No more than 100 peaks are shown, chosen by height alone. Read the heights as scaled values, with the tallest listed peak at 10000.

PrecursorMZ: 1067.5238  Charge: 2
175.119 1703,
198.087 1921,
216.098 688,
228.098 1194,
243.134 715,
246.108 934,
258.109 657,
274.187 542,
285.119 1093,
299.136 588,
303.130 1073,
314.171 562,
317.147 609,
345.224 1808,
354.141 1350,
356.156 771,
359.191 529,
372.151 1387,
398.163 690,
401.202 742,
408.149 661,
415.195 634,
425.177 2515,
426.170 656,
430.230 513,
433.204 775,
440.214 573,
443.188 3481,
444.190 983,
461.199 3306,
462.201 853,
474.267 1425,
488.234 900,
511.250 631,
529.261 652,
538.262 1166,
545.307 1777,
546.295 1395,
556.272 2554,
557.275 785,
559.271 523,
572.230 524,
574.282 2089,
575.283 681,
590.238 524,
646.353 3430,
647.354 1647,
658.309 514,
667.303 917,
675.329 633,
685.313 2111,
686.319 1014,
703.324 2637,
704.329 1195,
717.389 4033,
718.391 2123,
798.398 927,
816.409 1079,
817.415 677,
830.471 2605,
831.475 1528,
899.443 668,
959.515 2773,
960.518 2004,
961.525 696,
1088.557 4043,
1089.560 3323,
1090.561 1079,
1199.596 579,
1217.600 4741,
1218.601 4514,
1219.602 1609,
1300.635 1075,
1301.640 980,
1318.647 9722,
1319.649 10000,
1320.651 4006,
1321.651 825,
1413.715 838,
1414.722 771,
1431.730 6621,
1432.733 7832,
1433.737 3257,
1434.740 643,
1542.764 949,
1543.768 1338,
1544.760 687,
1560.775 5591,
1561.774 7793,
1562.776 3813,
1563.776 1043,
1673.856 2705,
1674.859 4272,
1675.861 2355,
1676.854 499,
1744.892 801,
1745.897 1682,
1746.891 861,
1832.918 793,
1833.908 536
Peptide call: GSASSALELTEEELATAEAVR
Confidence: firm
Elemental formula: C88H148N24O37
Mass error: -5.0 ppm
Cleavages seen: 18 of 20
Order taken from the database: G1-A3
Matched peaks: 175.119 -> y1+ | 198.087 -> b3-H2O+ | 216.098 -> b3+ | 228.098 -> internal SAS-H2O | 243.134 -> internal LE | 246.108 -> internal SAS | 274.187 -> y2+ | 285.119 -> b4-H2O+ | 303.130 -> b4+ | 314.171 -> internal ALE | 317.147 -> internal ASSA | 345.224 -> y3+ | 359.191 -> internal SSAL | 372.151 -> b5-H2O+ | 401.202 -> internal SALE | 433.204 -> a6+ | 443.188 -> b6-H2O+ | 444.190 -> b6-H2O+ 13C | 461.199 -> b6+ | 462.201 -> b6+ 13C | 474.267 -> y4+ | 545.307 -> y5+ | 556.272 -> b7-H2O+ | 557.275 -> b7-H2O+ 13C | 574.282 -> b7+ | 575.283 -> b7+ 13C | 646.353 -> y6+ | 647.354 -> y6+ 13C | 675.329 -> a8+ | 685.313 -> b8-H2O+ | 686.319 -> b8-H2O+ 13C | 703.324 -> b8+ | 704.329 -> b8+ 13C | 717.389 -> y7+ | 718.391 -> y7+ 13C | 798.398 -> b9-H2O+ | 816.409 -> b9+ | 817.415 -> b9+ 13C | 830.471 -> y8+ | 831.475 -> y8+ 13C | 899.443 -> b10-H2O+ | 959.515 -> y9+ | 960.518 -> y9+ 13C | 961.525 -> y9+ 13C2 | 1088.557 -> y10+ | 1089.560 -> y10+ 13C | 1090.561 -> y10+ 13C2 | 1199.596 -> y11-H2O+ | 1217.600 -> y11+ | 1218.601 -> y11+ 13C | 1219.602 -> y11+ 13C2 | 1300.635 -> y12-H2O+ | 1301.640 -> y12-H2O+ 13C | 1318.647 -> y12+ | 1319.649 -> y12+ 13C | 1320.651 -> y12+ 13C2 | 1321.651 -> y12+ 13C3 | 1413.715 -> y13-H2O+ | 1414.722 -> y13-H2O+ 13C | 1431.730 -> y13+ | 1432.733 -> y13+ 13C | 1433.737 -> y13+ 13C2 | 1434.740 -> y13+ 13C3 | 1542.764 -> y14-H2O+ | 1543.768 -> y14-H2O+ 13C | 1544.760 -> y14-H2O+ 13C2 | 1560.775 -> y14+ | 1561.774 -> y14+ 13C | 1562.776 -> y14+ 13C2 | 1563.776 -> y14+ 13C3 | 1673.856 -> y15+ | 1674.859 -> y15+ 13C | 1675.861 -> y15+ 13C2 | 1676.854 -> y15+ 13C3 | 1744.892 -> y16+

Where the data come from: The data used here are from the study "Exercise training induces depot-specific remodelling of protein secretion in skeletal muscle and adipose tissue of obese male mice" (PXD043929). Organism of origin: Mus musculus. The sample: material: visceral (epididymal) adipose tissue explant secretome; treatment: exercise training; health: obese; medium: EX-CELL 325 PF CHO serum-free medium. Enzyme used for proteolysis: trypsin.